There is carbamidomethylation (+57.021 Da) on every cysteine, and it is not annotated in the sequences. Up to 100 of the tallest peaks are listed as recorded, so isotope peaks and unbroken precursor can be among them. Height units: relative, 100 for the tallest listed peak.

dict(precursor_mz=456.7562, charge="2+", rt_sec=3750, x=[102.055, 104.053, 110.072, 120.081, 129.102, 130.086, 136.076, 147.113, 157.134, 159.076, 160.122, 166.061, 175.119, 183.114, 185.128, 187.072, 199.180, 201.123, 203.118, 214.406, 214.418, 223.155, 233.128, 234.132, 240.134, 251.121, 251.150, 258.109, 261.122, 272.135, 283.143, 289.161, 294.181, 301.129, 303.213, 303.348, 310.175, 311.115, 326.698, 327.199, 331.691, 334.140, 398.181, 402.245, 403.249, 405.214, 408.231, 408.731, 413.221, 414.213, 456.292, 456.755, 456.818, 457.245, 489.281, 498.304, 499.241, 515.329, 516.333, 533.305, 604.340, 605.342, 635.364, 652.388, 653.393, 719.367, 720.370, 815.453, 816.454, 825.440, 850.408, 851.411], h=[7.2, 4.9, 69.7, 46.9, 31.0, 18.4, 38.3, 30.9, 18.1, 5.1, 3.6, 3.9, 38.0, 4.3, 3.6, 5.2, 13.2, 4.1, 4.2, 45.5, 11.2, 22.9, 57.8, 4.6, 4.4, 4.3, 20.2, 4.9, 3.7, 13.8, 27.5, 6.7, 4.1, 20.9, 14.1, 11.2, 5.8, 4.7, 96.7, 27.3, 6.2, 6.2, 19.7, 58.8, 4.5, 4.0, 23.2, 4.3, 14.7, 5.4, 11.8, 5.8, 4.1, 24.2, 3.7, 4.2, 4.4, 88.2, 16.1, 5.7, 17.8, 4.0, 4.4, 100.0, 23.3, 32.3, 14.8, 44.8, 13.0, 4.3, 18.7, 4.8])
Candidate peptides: {"PYHIINR": "near certain"}
Chemical formula: C42H65N13O10
Calculated monoisotopic mass: 911.4977 Da
Precursor mass error: +0.1 ppm
Backbone bonds with an ion: 6 of 6
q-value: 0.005
Specificity: one end was not made by the enzyme
Order not shown by the fragments: none
Ions assigned:
110.072 → imm(H)
136.076 → imm(Y)
175.119 → y1
223.155 → internal HI-CO
233.128 → a2
234.132 → a2 iso1
251.150 → internal HI
261.122 → b2
272.135 → y2-NH3
289.161 → y2
301.129 → internal YH
326.698 → y5^2
327.199 → y5^2 iso1
398.181 → b3
402.245 → y3
403.249 → y3 iso1
408.231 → y6^2
408.731 → y6^2 iso1
414.213 → internal YHI
456.755 → precursor^2
498.304 → y4-NH3
515.329 → y4
516.333 → y4 iso1
635.364 → y5-NH3
652.388 → y5
653.393 → y5 iso1
815.453 → y6
816.454 → y6 iso1

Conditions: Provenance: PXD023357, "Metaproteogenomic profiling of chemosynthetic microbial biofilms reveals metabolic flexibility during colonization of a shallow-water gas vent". Sample details: organism: microbial mat metagenome (Epsilon- and Gammaproteobacteria); material: filamentous microbial biofilm; setting: shallow-water marine gas vent, about 3 m depth; extract: total protein, Laemmli buffer and urea, in-gel trypsin digest; method: label-free nanoLC-MS/MS, C18, Q Exactive HF, data-dependent acquisition. The peptides result from digestion with trypsin.